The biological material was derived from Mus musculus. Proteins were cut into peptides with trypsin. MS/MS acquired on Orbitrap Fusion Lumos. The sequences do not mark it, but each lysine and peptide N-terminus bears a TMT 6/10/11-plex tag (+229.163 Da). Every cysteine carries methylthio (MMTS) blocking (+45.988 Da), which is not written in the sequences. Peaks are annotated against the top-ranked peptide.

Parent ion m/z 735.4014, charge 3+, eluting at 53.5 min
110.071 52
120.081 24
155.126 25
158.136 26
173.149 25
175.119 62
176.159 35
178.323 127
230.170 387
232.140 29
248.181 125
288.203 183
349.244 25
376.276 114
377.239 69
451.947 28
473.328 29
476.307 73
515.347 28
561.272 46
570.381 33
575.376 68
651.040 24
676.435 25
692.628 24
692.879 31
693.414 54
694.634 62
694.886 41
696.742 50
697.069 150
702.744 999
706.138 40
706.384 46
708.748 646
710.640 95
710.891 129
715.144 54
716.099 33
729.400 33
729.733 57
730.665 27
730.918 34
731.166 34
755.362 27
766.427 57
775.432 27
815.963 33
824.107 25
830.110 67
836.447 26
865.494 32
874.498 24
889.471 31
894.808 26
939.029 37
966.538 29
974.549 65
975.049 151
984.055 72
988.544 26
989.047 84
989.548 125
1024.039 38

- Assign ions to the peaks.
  [(702.744, "precursor-H3PO4³⁺"), (230.170, "intact tag"), (376.276, "y1"), (476.307, "b2"), (377.239, "b1"), (575.376, "b3"), (729.733, "precursor-NH3³⁺"), (766.427, "y9-H3PO4²⁺"), (815.963, "y10-H3PO4²⁺"), (729.400, "precursor-H2O³⁺"), (865.494, "y11-H3PO4²⁺"), (515.347, "b5²⁺"), (755.362, "y4"), (349.244, "a1"), (676.435, "b8-H3PO4²⁺"), (120.081, "Imm-F")]

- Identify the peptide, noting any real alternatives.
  {"FVVPKPRS(ph)ECTK": 0.98}

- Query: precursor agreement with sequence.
  m/z (calc) = 735.4028; error = -2.0 ppm.

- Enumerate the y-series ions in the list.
  y1 and y4.

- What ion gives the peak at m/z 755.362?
  m/z 755.362: y4, the last 4 residues (ECTK), charge 1+.

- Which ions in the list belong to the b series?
  b1, b2, b3 and b5.